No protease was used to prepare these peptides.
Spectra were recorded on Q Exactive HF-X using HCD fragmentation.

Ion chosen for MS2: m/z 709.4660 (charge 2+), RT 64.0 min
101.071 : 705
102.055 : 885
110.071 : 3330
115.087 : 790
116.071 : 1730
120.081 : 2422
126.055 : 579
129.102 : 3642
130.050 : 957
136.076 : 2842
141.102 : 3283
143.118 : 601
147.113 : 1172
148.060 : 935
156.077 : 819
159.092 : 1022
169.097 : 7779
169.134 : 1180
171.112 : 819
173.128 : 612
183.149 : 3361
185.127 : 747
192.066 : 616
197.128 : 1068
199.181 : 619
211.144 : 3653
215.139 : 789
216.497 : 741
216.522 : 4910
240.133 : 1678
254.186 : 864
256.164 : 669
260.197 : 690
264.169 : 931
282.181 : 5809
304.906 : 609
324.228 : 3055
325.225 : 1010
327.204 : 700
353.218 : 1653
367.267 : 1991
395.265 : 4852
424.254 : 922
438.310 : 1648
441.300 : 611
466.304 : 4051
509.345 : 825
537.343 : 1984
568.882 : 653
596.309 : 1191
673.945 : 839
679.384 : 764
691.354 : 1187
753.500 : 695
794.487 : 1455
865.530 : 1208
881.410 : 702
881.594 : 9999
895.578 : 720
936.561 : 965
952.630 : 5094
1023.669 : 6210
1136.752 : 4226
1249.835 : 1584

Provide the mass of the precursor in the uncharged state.
Subtract 1.00728 from the m/z and multiply the result by 2: 1416.917 Da.

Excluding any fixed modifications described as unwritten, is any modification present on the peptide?
No, none to report.

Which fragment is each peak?
m/z 147.11: y1 +K
m/z 260.20: y2 +L
m/z 881.59: y8
m/z 441.30: y8(2+)
m/z 952.63: y9 +A
m/z 1023.67: y10 +A
m/z 1136.75: y11 +L
m/z 568.88: y11(2+)
m/z 1249.84: y12 +I
m/z 673.95: y13(2+) +P
m/z 169.10: b2 +AP
m/z 282.18: b3 +I
m/z 395.27: b4 +L
m/z 466.30: b5 +A
m/z 537.34: b6 +A
m/z 129.10: y1-18
m/z 264.17: b3-18
m/z 141.10: a2
m/z 254.19: a3
m/z 367.27: a4
m/z 438.31: a5
m/z 509.35: a6
m/z 183.15: int(PI-28)
m/z 185.13: int(LA)
m/z 211.14: int(PI)
m/z 240.13: int(AAP)
m/z 256.16: int(LAA)
m/z 324.23: int(PIL)
m/z 353.22: int(LAAP)

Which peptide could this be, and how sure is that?
APILAAPAARLLLK
P(correct): 0.99

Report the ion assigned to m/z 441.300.
The ion y8(2+) gives the peak at m/z 441.300; it corresponds to the last 8 residues (PAARLLLK), charge 2+.